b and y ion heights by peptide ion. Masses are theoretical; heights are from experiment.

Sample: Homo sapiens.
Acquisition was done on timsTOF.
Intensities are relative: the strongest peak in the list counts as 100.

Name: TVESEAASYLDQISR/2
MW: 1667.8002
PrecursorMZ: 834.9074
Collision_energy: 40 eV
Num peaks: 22
201.123 9 b2
262.151 16 y2
330.166 40 b3
375.235 31 y3
417.198 12 b4
503.294 18 y4
546.241 34 b5
617.278 26 b6
618.321 69 y5
688.315 31 b7
731.405 44 y6
775.347 21 b8
894.468 65 y7
938.410 5 b9
981.500 100 y8
1051.494 8 b10
1052.537 81 y9
1123.574 33 y10
1252.617 15 y11
1339.649 19 y12
1407.664 11 b13
1468.691 13 y13

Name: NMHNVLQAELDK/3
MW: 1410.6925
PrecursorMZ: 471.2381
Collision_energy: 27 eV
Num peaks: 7
375.224 95 y3
383.150 77 b3
497.193 100 b4
504.266 80 y4
575.304 66 y5
596.261 70 b5
709.345 75 b6

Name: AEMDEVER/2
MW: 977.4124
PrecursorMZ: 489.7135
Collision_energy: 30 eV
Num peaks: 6
403.230 40 y3
532.273 20 y4
647.299 60 y5
675.265 15 b6
778.340 100 y6
907.383 19 y7

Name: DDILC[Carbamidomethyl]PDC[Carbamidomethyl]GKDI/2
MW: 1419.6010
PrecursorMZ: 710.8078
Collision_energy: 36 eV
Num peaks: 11
344.145 55 b3
375.224 57 y3
457.229 94 b4
592.276 62 y5
617.260 89 b5
707.303 24 y6
804.356 79 y7
964.386 100 y8
1077.470 29 y9
1190.554 60 y10
1289.514 68 b11

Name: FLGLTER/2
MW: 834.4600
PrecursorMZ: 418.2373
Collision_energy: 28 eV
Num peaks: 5
261.160 15 b2
405.209 14 y3
518.293 9 y4
575.315 100 y5
688.399 39 y6

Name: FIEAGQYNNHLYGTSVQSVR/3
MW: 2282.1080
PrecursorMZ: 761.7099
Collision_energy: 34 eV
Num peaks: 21
261.160 31 b2
361.219 21 y3
390.202 21 b3
461.239 34 b4
489.278 29 y4
518.261 4 b5
588.346 21 y5
644.309 44 b11++
675.378 37 y6
776.426 26 y7
819.405 30 y14++
833.448 43 y8
883.434 32 y15++
911.945 61 y16++
947.464 45 y17++
996.511 17 y9
1011.985 100 y18++
1037.469 39 b9
1068.527 29 y19++
1174.528 4 b10
1246.654 21 y11

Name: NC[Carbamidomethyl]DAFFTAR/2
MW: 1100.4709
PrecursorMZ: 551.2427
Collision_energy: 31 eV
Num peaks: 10
246.156 34 y2
275.081 60 b2
347.204 67 y3
390.108 27 b3
461.145 58 b4
494.272 57 y4
641.341 81 y5
712.378 100 y6
827.405 77 y7
987.435 42 y8

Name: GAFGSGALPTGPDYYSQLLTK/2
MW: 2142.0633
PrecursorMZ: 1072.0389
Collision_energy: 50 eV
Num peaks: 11
361.245 86 y3
420.188 56 b5
474.329 62 y4
548.246 50 b7
661.330 20 b8
689.419 100 y6
758.383 40 b9
852.483 32 y7
1227.626 22 y10
1284.647 46 y11
1482.747 21 y13

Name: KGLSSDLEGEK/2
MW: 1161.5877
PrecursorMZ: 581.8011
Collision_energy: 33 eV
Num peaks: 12
299.208 94 b3
462.219 51 y4
575.304 55 y5
588.299 33 b6
701.383 78 b7
777.362 48 y7
830.425 52 b8
864.395 61 y8
887.447 100 b9
977.479 38 y9
1016.490 8 b10
1034.500 49 y10